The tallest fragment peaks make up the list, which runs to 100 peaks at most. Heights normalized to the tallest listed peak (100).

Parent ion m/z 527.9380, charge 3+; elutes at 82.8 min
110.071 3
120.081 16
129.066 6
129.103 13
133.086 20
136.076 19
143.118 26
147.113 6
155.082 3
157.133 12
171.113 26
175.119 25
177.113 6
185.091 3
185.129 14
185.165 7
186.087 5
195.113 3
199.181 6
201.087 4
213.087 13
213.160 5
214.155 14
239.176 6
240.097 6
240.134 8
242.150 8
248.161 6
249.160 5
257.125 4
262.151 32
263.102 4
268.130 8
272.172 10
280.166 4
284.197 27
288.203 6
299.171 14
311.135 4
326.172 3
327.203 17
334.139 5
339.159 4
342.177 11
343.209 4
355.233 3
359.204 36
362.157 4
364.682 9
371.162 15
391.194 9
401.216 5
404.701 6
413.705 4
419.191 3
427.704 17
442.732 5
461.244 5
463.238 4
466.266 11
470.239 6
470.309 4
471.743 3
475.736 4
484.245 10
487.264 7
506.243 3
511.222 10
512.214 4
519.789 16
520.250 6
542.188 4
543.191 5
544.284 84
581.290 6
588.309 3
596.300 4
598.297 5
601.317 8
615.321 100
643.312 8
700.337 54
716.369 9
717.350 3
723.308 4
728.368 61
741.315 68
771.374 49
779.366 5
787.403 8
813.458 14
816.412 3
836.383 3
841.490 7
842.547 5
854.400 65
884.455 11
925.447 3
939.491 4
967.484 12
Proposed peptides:
- ERENPDLLAGQPSR 0.99
Modifications: none; Elemental formula: C65H108N22O24; Mass error: +0.9 ppm; Cleavages seen: 8 of 13; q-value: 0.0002; Neutral mass: 1580.792 Da; Residues the ladder does not order: E1-D6
Fragment assignments: 175.119 is y1; 262.151 is y2; 359.204 is y3; 487.264 is y4; 544.284 is y5; 615.321 is y6; 841.490 is y8; 741.315 is b6; 371.162 is b6++; 854.400 is b7; 427.704 is b7++; 967.484 is b8; 484.245 is b8++; 342.177 is y3-NH3; 470.239 is y4-NH3; 598.297 is y6-NH3; 939.491 is y9-NH3; 511.222 is b4-H2O; 512.214 is b4-NH3; 723.308 is b6-H2O; 362.157 is b6-H2O++; 836.383 is b7-H2O; 419.191 is b7-NH3++; 475.736 is b8-NH3++; 129.066 is int AG; 157.133 is int LA-CO; 185.091 is int PS; 185.129 is int LA; 186.087 is int GQ; 213.087 is int PD; 242.150 is int LAG; 257.125 is int AGQ; 326.172 is int PDL; 355.233 is int LLAG

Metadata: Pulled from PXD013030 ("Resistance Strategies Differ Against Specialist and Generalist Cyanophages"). Experimental condition: organism: Synechococcus; treatment: cyanophage infection. The peptides come from proteins digested with trypsin. MS2 spectra: HCD, acquired on Q Exactive.